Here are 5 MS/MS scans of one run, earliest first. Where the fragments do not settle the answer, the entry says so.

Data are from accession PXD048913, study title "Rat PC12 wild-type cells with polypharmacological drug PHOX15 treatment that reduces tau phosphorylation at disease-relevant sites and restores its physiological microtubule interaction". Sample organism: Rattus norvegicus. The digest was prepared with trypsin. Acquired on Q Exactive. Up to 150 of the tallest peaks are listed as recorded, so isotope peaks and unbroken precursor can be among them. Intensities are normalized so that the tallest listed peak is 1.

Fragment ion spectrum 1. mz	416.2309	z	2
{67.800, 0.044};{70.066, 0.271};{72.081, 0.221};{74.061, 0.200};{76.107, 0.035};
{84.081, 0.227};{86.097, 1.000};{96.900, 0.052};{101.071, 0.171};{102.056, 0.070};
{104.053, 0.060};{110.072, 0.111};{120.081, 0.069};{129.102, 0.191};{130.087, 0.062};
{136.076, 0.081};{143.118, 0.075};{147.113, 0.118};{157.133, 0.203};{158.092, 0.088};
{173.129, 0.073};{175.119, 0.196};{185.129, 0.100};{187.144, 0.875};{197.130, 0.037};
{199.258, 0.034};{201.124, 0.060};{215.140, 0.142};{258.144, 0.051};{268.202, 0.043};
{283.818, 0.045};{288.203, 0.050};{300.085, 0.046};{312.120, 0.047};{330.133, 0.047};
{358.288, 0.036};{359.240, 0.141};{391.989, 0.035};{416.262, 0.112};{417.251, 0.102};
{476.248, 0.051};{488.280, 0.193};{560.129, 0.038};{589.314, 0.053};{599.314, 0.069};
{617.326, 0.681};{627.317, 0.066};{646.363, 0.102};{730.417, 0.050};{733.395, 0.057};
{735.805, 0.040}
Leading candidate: TLEEAIR, 98%
Elemental formula: C35H62N10O13 | Precursor error: -3.0 ppm
Peak assignments:
m/z 86.097: imm(L/I)
m/z 187.144: a2
m/z 617.326: y5
m/z 157.133: internal AI-CO
m/z 74.061: a1
m/z 175.119: y1
m/z 488.280: y4
m/z 215.140: b2
m/z 359.240: y3
m/z 185.129: internal AI
m/z 158.092: y1-NH3
m/z 102.056: imm(E)
m/z 599.314: y5-H2O
m/z 288.203: y2
m/z 197.130: b2-H2O

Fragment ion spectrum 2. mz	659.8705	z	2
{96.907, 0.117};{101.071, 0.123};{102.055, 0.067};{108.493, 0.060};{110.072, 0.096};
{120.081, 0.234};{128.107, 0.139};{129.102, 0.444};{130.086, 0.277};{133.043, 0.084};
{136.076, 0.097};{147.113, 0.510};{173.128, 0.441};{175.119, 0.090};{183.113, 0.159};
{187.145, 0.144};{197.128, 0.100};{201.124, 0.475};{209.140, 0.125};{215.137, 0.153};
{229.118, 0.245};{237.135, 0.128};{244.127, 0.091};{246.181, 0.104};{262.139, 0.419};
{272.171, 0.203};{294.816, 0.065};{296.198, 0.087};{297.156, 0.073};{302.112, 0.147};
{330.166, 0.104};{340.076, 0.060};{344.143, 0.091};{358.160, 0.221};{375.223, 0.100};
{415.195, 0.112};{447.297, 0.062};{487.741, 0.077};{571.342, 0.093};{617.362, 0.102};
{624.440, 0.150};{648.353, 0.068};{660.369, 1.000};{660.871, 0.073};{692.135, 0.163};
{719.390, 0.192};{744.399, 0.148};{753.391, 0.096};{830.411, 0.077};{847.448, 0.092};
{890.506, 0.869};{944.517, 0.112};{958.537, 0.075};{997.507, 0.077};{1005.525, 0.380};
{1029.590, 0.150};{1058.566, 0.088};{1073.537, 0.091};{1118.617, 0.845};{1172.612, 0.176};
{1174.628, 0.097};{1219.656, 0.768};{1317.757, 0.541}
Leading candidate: VTLDYRPVIDK, 99%
Elemental formula: C60H99N15O18 | Precursor error: -2.1 ppm
Peak assignments:
m/z 890.506: y7
m/z 1118.617: y9
m/z 1219.656: y10
m/z 147.113: y1
m/z 201.124: b2
m/z 129.102: y1-H2O
m/z 173.128: a2
m/z 262.139: y2
m/z 1005.525: y8
m/z 130.086: y1-NH3
m/z 229.118: internal LD
m/z 1172.612: b10
m/z 183.113: b2-H2O
m/z 215.137: internal TL
m/z 187.145: internal TL-CO
m/z 944.517: b8
m/z 330.166: internal TLD
m/z 375.223: y3
m/z 197.128: internal PV
m/z 136.076: imm(Y)
m/z 571.342: y5
m/z 244.127: y2-H2O
m/z 296.198: b3-H2O

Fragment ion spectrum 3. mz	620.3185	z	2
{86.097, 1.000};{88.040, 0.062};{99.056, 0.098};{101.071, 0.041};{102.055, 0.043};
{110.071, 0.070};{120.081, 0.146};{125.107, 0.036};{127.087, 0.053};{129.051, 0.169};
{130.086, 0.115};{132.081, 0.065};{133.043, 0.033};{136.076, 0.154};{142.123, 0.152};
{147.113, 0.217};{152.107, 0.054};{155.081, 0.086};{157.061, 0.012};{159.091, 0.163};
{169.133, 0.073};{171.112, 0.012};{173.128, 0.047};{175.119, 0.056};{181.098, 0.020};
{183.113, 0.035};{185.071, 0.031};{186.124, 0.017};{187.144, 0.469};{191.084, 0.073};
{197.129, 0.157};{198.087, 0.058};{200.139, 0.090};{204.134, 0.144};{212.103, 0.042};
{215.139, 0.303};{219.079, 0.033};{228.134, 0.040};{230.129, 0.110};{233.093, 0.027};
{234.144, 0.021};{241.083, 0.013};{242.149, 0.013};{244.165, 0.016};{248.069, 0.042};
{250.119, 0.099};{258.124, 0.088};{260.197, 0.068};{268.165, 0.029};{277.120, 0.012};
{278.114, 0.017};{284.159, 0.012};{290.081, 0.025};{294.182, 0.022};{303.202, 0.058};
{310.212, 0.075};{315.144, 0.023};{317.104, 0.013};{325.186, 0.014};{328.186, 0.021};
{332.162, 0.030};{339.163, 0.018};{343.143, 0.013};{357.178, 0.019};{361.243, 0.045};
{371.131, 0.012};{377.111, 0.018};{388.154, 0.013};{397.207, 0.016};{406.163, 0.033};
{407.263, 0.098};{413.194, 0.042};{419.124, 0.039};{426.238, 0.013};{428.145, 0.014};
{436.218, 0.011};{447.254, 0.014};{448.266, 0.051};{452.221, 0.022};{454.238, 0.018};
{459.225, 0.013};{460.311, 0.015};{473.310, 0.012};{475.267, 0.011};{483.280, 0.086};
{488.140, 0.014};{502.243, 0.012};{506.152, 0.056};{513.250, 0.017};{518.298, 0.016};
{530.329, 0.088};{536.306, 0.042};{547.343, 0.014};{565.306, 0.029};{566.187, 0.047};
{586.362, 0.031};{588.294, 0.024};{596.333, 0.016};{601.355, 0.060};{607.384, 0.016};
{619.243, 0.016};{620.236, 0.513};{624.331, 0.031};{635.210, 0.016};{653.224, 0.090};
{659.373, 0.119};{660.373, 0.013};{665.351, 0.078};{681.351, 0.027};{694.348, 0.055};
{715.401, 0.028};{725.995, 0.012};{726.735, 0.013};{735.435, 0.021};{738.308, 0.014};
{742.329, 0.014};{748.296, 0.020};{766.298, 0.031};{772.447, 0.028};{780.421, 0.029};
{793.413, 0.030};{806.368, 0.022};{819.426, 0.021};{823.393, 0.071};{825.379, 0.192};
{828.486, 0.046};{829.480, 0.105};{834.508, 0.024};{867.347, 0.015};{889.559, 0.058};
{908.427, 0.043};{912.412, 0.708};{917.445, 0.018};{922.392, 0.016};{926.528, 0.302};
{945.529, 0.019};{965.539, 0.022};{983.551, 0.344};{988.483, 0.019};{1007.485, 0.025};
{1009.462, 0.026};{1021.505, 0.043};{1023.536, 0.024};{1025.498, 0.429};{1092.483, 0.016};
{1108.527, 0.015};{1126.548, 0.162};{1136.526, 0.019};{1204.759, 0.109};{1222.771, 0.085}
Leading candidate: LTLSC[Carbamidomethyl]EEFIK, 99%
Elemental formula: C55H90N12O18S | Precursor error: +0.6 ppm
Peak assignments:
m/z 86.097: imm(L/I)
m/z 912.412: y7
m/z 187.144: a2
m/z 1025.498: y8
m/z 215.139: b2
m/z 147.113: y1
m/z 825.379: y6
m/z 1126.548: y9
m/z 197.129: b2-H2O
m/z 120.081: imm(F)
m/z 130.086: y1-NH3
m/z 407.263: y3
m/z 665.351: y5
m/z 310.212: b3-H2O
m/z 260.197: y2
m/z 506.152: internal SC[Carbamidomethyl]EE
m/z 102.055: imm(E)
m/z 413.194: y6(2+)
m/z 536.306: y4
m/z 248.069: internal SC[Carbamidomethyl]
m/z 419.124: internal C[Carbamidomethyl]EE
m/z 133.043: imm(C(cam))
m/z 406.163: internal EEF
m/z 290.081: internal C[Carbamidomethyl]E
m/z 1007.485: y8-H2O
m/z 377.111: internal SC[Carbamidomethyl]E
m/z 513.250: y8(2+)
m/z 518.298: y4-H2O
m/z 1108.527: y9-H2O
m/z 277.120: internal EF
Probably co-isolated: AWGPGLEGGIVGK, charge 2, m/z 620.84; its peaks: y2 204.134, b2 258.124, y3 303.202, b3 315.144, y5 473.310, y6 530.329, y7 659.373, y9 829.480, y10 926.528, y11 983.551

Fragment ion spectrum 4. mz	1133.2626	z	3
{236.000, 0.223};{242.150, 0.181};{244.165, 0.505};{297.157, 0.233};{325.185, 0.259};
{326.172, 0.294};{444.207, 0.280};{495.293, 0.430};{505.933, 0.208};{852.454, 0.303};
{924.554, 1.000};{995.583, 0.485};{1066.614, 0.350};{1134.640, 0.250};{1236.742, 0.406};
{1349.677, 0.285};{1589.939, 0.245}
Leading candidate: GGEDLPLDSTPVPAQLSQNLEVAAAPQVAVSVPK, 60%
Peak assignments:
m/z 924.554: y9
m/z 244.165: y2
m/z 995.583: y10
m/z 495.293: internal PQVAV
m/z 1236.742: y13
m/z 1066.614: y11
m/z 852.454: y17-NH3(2+)
m/z 326.172: internal DLP
m/z 1349.677: b14
m/z 325.185: internal PQV
m/z 297.157: internal PAQ
m/z 242.150: internal QL

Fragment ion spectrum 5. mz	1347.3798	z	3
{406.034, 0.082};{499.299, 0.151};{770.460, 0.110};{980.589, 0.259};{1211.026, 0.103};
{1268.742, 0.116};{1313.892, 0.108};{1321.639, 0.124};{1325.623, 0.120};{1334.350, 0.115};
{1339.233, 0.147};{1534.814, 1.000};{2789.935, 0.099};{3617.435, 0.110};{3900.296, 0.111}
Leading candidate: AWQTTPSTVSATNLIYPIFVTDVPDDVQPIASLPGVAR, 60%
Peak assignments:
m/z 1534.814: y15
m/z 980.589: y10
m/z 499.299: y5
m/z 1339.233: y25-H2O(2+)
m/z 770.460: y8